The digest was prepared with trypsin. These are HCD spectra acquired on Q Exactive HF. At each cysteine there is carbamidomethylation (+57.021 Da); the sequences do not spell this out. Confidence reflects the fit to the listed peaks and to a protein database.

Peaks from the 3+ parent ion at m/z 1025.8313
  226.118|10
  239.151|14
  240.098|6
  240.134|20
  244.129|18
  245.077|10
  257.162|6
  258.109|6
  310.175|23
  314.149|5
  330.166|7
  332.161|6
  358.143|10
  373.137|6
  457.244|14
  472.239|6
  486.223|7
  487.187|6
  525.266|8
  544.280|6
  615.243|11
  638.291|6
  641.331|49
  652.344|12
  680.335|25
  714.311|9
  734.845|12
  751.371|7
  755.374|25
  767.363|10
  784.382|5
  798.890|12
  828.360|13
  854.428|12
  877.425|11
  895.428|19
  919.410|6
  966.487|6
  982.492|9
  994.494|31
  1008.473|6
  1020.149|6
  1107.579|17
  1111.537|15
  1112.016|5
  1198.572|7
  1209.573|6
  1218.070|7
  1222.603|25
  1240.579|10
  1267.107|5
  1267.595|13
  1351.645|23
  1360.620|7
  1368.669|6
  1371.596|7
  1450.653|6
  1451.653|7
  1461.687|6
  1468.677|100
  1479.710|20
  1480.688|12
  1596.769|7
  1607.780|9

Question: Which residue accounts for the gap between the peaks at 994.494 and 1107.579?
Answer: Subtraction gives 113.085, which matches the residue mass of leucine or isoleucine (L/I) (113.084).

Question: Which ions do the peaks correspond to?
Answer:
310.18: y2
457.24: y3
544.28: y4
641.33: y5
755.37: y6
854.43: y7
982.49: y8
1111.54: y9
1240.58: y10
1468.68: y12
734.85: y12++
1596.77: y13
798.89: y13++
1198.57: y20++
1267.11: y21++
244.13: b3
472.24: b5
680.34: b7
767.36: b8
895.43: b9
994.49: b10
1107.58: b11
1222.60: b12
1351.65: b13
1479.71: b14
1607.78: b15
1218.07: b22++
1450.65: y12-H2O
1451.65: y12-NH3
226.12: b3-H2O
525.27: b6-H2O
877.43: b9-H2O
1461.69: b14-H2O
1209.57: b22-NH3++
652.34: a7
1020.15: prec-NH3+++
240.10: EQ-H2O internal
245.08: DE internal
257.16: QK internal
258.11: EQ internal
314.15: PSF-H2O internal
330.17: TLD internal
332.16: PSF internal
358.14: PME internal
373.14: DEQ internal
487.19: PMEE internal
615.24: PMEEQ internal
714.31: PMEEQV internal

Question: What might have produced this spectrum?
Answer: AATLDAHSQVLDEQKPMEEQVNPSFYK (prob. 99%)